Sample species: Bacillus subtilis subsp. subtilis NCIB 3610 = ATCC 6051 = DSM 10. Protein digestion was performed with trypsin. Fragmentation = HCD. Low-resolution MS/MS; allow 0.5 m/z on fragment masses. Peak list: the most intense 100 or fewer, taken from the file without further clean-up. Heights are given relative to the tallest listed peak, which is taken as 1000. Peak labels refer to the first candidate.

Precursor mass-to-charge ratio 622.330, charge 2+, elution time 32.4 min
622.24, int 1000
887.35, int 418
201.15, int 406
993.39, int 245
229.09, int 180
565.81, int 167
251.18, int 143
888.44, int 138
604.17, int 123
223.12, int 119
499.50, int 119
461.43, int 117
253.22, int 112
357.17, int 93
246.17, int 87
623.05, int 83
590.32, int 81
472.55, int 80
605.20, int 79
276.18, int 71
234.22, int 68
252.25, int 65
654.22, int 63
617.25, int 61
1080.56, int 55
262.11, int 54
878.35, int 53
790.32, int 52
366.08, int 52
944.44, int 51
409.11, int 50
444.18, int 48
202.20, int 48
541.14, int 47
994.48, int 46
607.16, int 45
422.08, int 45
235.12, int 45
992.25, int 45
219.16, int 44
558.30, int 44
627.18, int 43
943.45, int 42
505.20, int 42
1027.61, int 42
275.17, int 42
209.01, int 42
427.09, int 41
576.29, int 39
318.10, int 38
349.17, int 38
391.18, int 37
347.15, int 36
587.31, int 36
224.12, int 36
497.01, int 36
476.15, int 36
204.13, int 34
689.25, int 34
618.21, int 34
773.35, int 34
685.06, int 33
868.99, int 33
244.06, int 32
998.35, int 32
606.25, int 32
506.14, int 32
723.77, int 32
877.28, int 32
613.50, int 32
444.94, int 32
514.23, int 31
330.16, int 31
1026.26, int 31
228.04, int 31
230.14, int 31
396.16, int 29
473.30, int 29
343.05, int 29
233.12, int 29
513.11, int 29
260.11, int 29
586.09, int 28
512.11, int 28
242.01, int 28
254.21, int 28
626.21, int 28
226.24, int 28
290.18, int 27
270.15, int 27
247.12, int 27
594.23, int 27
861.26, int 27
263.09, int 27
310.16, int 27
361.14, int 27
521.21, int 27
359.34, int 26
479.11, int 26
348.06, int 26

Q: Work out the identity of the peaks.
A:
234.22  y2
347.15  y3
461.43  y4
590.32  y5
689.25  y6
790.32  y7
887.35  y8
229.09  b2
357.17  b3
654.22  b6
330.16  y3-NH3
773.35  y7-NH3
993.39  b9-NH3
1080.56  b10-NH3
201.15  a2
613.50  precursor-H2O++
888.44  y8 13C
994.48  b9-NH3 13C

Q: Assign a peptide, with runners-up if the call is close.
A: DLQPTVENLSK
Certainty: 0.99
Lower-ranked matches: nothing close

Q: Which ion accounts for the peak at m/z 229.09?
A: The ion b2 accounts for m/z 229.09: the first 2 residues (DL), charge 1+.

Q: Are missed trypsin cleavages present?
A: No, none.

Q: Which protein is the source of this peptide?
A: Uncharacterized protein YkyB (ykyB, P42430), residues 9 to 19.

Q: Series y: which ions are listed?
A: y2, y3, y4, y5, y6, y7 and y8.